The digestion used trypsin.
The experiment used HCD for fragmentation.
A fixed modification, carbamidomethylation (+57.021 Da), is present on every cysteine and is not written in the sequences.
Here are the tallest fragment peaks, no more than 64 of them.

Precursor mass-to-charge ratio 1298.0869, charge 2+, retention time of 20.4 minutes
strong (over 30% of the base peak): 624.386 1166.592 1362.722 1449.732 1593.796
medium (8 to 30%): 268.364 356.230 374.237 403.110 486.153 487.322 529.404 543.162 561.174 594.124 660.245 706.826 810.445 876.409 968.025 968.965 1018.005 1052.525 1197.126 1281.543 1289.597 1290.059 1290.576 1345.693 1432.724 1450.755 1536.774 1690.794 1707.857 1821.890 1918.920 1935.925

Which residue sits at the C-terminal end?
Lysine, K.

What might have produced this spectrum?
GDDDSAVNNNGSSPVNNQGEHIQVK (prob. 99%)

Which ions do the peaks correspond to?
356.230 -> y(3)-H2O | 374.237 -> y(3) | 403.110 -> b(4) | 487.322 -> y(4) | 543.162 -> b(6)-H2O | 561.174 -> b(6) | 624.386 -> y(5) | 660.245 -> b(7) | 810.445 -> y(7) | 1018.005 -> y(19)++ | 1166.592 -> y(10) | 1289.597 -> prec-NH3++ | 1345.693 -> y(12)-NH3 | 1362.722 -> y(12) | 1432.724 -> y(13)-NH3 | 1449.732 -> y(13) | 1536.774 -> y(14) | 1593.796 -> y(15) | 1690.794 -> y(16)-NH3 | 1707.857 -> y(16) | 1821.890 -> y(17) | 1918.920 -> y(18)-NH3 | 1935.925 -> y(18)

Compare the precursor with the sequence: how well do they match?
Error in ppm: 0.0 (calculated m/z 1298.0869).